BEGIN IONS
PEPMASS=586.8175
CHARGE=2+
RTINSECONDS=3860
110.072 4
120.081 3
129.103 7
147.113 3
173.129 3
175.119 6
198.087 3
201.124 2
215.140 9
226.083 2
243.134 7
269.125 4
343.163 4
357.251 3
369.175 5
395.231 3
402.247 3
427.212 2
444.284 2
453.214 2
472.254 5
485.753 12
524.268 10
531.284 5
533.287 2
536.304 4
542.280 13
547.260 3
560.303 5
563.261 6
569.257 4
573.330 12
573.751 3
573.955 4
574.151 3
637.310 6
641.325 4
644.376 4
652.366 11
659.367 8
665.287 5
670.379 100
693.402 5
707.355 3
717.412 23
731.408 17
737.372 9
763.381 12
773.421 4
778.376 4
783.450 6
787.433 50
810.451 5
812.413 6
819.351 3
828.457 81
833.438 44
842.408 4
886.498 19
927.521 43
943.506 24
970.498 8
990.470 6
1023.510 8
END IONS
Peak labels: 147.113 [y1 +K], 560.303 [y5], 659.367 [y6 +V], 787.433 [y8 +GA], 886.498 [y9 +V], 129.103 [y1-H2O], 198.087 [b3-H2O], 269.125 [b4-H2O]
Match: GASAVGAVENAVK
Probability correct: 0.90
Modified residues: none
Monoisotopic mass: 1171.6197 Da
Intensity explained: 14%
Bond coverage: 5 of 12
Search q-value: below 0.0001
Species: Toxoplasma gondii
Observed mass: 1171.620 Da
Residues whose order the peaks leave open: G1-A4, G6-A7, E9-V12

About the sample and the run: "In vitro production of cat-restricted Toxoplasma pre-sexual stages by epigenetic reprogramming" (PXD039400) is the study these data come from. The study's record names Homo sapiens and Toxoplasma gondii RH. The proteins underwent trypsin digestion. Measurements were performed with Q Exactive HF as the instrument.